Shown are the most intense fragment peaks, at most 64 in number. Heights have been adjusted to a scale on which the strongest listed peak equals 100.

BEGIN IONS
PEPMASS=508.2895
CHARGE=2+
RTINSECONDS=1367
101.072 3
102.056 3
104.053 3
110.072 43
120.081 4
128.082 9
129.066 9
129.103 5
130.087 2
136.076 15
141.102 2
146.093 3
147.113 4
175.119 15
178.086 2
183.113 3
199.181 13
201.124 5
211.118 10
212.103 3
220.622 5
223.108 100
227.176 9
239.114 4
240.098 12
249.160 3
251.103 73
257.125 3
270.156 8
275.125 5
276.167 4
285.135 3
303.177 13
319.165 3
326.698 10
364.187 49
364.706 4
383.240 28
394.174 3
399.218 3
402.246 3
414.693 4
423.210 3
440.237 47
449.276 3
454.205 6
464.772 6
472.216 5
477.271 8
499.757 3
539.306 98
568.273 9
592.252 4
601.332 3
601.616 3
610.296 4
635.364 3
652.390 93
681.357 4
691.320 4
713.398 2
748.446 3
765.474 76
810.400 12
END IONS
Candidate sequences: {"SYLIVHQR": 0.60, "SYLLVHQR": 0.35}
Peak annotations under the best match: immonium Q = 101.072, immonium H = 110.072, immonium Y = 136.076, y1 = 175.119, int LI-CO = 199.181, a2 = 223.108, int LI = 227.176, b2 = 251.103, y4++ = 270.156, y2 = 303.177, y5++ = 326.698, b3 = 364.187, y6++ = 383.240, y3-NH3 = 423.210, y3 = 440.237, a4 = 449.276, y7++ = 464.772, b4 = 477.271, y4 = 539.306, y5-NH3 = 635.364, y5 = 652.390, b6 = 713.398, y6-NH3 = 748.446, y6 = 765.474

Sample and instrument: Organism(s): Homo sapiens. Recorded for this sample: strain: U2OS; material: cells; method: Q Exactive HF; fraction: F4. Protease used: trypsin. Peptide fragmentation: HCD.